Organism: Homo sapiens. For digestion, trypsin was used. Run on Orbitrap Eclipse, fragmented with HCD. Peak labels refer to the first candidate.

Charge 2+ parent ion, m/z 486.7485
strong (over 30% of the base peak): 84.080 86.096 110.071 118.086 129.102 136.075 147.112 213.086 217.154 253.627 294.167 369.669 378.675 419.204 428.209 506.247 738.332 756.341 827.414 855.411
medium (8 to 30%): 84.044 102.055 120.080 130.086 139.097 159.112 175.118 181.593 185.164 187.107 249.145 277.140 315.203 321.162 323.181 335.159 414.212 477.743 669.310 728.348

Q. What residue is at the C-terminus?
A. V (valine).

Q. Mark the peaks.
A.
imm H 110.071
y1 118.086
imm Y 136.075
internal SV-CO 159.112
internal SV 187.107
internal PD 213.086
y2 217.154
b4++ 253.627
b2-NH3 277.140
b2 294.167
b5++ 335.159
b6-H2O++ 369.669
b6++ 378.675
b7-H2O++ 419.204
b7++ 428.209
parent-H2O++ 477.743
b4 506.247
b5 669.310
a6 728.348
b6-H2O 738.332
b6 756.341
a7 827.414
b7 855.411

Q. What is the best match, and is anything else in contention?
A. RHPDYSVV
How sure: very likely

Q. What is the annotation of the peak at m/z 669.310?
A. The peak at m/z 669.310 comes from b5, that is, the first 5 residues (RHPDY), charge 1+.

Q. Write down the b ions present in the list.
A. b2, b4, b5, b6 and b7.